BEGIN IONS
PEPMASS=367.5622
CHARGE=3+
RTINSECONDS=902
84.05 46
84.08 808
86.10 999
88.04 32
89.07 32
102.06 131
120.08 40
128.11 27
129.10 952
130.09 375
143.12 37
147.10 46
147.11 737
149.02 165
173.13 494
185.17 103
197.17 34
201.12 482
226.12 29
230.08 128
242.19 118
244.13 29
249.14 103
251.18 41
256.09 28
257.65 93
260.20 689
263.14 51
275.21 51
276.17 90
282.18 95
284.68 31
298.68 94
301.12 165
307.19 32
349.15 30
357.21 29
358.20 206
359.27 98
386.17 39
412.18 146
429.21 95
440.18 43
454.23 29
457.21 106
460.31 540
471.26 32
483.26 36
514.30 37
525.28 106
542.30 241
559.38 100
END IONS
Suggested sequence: LKDNAVTVIK
How sure: 99%
Modifications: none
Calculated monoisotopic mass: 1099.6601 Da
Precursor mass error: +4.2 ppm
Explained intensity: 78%
Source protein: PH domain-containing protein DDB_G0275795 (DDB_G0275795, Q1ZXL0)
Residues: 613-622
Organism: Dictyostelium discoideum
Labelled peaks:
86.10: Imm-L/I
129.10: y1-H2O
84.08: Imm-K-NH3
147.11: y1
260.20: y2
460.31: y4
173.13: internal-VT-CO
201.12: internal-VT
130.09: y1-NH3
542.30: b5
301.12: internal-DNA
230.08: internal-DN
242.19: b2
559.38: y5
359.27: y3
429.21: internal-KDNA
263.14: b5-NH3^2
514.30: a5
88.04: Imm-D
471.26: b4
244.13: internal-KD
357.21: b3
454.23: b4-NH3

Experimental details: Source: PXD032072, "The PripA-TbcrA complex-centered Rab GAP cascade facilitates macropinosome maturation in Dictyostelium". Source organism: Dictyostelium discoideum. Digestion enzyme: trypsin. Instrument and fragmentation method: Q Exactive, HCD.